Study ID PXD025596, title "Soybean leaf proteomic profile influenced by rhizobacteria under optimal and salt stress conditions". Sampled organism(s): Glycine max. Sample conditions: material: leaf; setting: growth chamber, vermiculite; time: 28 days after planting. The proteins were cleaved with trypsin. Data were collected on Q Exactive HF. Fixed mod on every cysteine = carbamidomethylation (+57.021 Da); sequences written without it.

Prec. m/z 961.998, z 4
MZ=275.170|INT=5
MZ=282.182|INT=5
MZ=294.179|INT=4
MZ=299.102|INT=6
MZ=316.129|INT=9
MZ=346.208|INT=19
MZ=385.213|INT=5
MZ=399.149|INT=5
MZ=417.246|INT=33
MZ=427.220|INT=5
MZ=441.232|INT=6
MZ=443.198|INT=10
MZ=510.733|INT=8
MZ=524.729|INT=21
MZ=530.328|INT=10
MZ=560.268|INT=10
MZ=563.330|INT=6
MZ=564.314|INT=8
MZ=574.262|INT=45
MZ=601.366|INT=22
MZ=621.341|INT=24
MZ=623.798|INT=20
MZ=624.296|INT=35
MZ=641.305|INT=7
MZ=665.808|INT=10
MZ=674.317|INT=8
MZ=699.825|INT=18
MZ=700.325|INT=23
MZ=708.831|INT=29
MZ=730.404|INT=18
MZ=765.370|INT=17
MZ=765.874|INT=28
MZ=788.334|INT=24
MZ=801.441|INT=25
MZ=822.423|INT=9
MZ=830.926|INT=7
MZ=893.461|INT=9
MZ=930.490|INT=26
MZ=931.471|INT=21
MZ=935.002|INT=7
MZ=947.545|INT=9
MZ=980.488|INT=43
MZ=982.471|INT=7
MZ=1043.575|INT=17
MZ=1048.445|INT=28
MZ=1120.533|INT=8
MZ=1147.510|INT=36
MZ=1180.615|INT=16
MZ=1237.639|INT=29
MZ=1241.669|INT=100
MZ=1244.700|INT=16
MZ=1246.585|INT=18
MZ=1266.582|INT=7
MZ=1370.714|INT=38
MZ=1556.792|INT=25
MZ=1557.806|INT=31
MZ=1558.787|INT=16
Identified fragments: 275.170 is y2 +QK; 346.208 is y3 +A; 417.246 is y4 +A; 530.328 is y5 +L; 601.366 is y6 +A; 730.404 is y7 +E; 801.441 is y8 +A; 930.490 is y9 +E; 1043.575 is y10 +L; 1241.669 is y12 +PT; 621.341 is y12^2; 1370.714 is y13 +E; 1556.792 is y14 +W; 788.334 is b7; 443.198 is b8^2 +P; 1048.445 is b9 +Y; 524.729 is b9^2; 1147.510 is b10 +V; 574.262 is b10^2; 1246.585 is b11 +V; 623.798 is b11^2; 674.317 is b12^2 +T; 830.926 is b15^2 +SLL; 665.808 is b12-17^2; 708.831 is b13-18^2; 765.370 is b14-18^2; 765.874 is b14-17^2; 316.129 is internal WE; 441.232 is internal EPTL; 1557.806 is y14 13C
Candidate sequences:
1. RPASNM(+15.99)DPYVVTSLLAETTLLWEPTLEAEALAAQK (0.99)
PTMs: oxidation on M6; Backbone bonds with an ion: 19 of 34; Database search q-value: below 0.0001; Stretches of unproven order: R1-D7, S13-L15, A16-L21, P24-T25, Q34-K35